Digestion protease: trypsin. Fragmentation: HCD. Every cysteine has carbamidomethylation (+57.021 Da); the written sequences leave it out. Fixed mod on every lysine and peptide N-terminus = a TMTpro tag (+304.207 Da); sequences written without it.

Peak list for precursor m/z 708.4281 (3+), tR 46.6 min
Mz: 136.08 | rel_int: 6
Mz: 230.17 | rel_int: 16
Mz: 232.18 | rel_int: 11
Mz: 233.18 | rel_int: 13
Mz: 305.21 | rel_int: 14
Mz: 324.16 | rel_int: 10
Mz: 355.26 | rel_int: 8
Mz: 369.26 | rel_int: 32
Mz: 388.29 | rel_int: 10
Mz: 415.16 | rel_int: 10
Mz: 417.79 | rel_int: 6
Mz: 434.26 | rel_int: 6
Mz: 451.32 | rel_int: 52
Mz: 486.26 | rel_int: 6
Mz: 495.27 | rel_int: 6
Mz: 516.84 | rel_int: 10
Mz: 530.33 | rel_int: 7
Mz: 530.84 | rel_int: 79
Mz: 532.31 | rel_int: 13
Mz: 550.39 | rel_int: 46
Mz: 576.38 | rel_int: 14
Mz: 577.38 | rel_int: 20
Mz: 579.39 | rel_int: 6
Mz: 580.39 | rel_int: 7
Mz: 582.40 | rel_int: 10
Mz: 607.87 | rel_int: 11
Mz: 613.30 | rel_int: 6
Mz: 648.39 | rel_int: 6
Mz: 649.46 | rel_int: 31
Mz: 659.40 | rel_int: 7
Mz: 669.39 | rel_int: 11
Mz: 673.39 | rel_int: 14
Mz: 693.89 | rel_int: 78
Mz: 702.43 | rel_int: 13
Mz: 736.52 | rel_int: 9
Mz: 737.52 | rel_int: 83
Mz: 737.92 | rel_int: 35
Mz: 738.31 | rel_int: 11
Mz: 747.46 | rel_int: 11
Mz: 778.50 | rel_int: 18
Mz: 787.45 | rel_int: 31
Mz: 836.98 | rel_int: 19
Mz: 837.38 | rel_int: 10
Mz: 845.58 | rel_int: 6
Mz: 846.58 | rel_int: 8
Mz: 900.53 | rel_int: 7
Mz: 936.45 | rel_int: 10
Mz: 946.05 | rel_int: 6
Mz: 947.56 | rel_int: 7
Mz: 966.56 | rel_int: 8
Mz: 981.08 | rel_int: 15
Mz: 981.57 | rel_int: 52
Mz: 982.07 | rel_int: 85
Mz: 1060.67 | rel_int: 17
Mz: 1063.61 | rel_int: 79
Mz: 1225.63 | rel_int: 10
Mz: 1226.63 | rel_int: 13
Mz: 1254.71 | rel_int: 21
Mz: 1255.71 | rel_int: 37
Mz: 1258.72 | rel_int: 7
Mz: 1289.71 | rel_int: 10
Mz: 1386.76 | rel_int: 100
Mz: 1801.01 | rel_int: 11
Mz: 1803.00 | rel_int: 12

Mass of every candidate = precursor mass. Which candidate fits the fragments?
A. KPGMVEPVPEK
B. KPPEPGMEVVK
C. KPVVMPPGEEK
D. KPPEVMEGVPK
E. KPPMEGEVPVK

The answer is B, KPPEPGMEVVK.

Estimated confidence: 99%
Peak labels:
| m/z | ion |
|---|---|
| 451.32 | y1 |
| 550.39 | y2 |
| 649.46 | y3 |
| 778.50 | y4 |
| 966.56 | y6 |
| 1063.61 | y7 |
| 532.31 | y7^2 |
| 1289.71 | y9 |
| 1386.76 | y10 |
| 693.89 | y10^2 |
| 737.52 | b1 |
| 369.26 | b1^2 |
| 417.79 | b2^2 |
| 1060.67 | b4 |
| 530.84 | b4^2 |
| 607.87 | b6^2 |
| 673.39 | b7^2 |
| 737.92 | b8^2 |
| 787.45 | b9^2 |
| 836.98 | b10^2 |
| 702.43 | precursor-18^3 |
| 324.16 | int PPE |
| 415.16 | int EPGM |
| 613.30 | int PGMEVV |
| 305.21 | intact tag |